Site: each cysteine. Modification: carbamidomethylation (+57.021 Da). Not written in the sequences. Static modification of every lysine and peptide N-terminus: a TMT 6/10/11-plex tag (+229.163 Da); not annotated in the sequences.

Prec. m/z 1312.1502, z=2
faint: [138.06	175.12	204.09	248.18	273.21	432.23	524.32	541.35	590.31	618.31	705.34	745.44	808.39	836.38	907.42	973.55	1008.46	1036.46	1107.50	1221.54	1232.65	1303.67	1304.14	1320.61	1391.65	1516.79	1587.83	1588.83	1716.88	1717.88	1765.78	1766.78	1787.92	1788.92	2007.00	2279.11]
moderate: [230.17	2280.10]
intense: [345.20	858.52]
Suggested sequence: N[Deamidated]SWSMAEANVACVDLGFPLGVR 0.99
PTMs: deamidation on N1; Formula: C112[13C]4H180N29[15N]O35S2; Mass error: +3.2 ppm; Intensity explained: 86%; Bonds covered: 16 of 21; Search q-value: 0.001; Source protein: Complement factor I (Cfi, Q61129); Residues: 146-167; Species: Mus musculus; Measured neutral mass: 2622.286 Da
Peak labels: 345.20 [b1], 858.52 [y8], 230.17 [whole tag], 2280.10 [y21 isotope], 1036.46 [b7], 541.35 [y5], 907.42 [b6], 705.34 [b4], 836.38 [b5], 432.23 [b2], 1588.83 [y15 isotope], 1221.54 [b9], 175.12 [y1], 1766.78 [b14 isotope], 1587.83 [y15], 745.44 [y7], 524.32 [y5-NH3], 1107.50 [b8], 2279.11 [y21], 618.31 [b3], 1320.61 [b10], 973.55 [y9], 1788.92 [y17 isotope], 1232.65 [y11], 1765.78 [b14], 1516.79 [y14], 808.39 [a5], 590.31 [a3], 1717.88 [y16 isotope], 1787.92 [y17], 1716.88 [y16], 1391.65 [b11], 1008.46 [a7]

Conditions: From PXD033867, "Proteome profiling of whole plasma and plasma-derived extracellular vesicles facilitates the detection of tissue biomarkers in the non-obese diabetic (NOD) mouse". The analysed material came from Mus musculus. Plasma from pre-diabetic NOD mice (a type 1 diabetes model) was profiled as whole depleted plasma and as plasma-derived extracellular vesicle fractions. The aim was to test whether parallel analysis increases proteome depth and helps find tissue-enriched proteins. Experimental condition: strain: NOD; fraction: HiRIEF fraction 02. Enzymatic digestion was performed using trypsin. Acquisition: HCD on Q Exactive HF.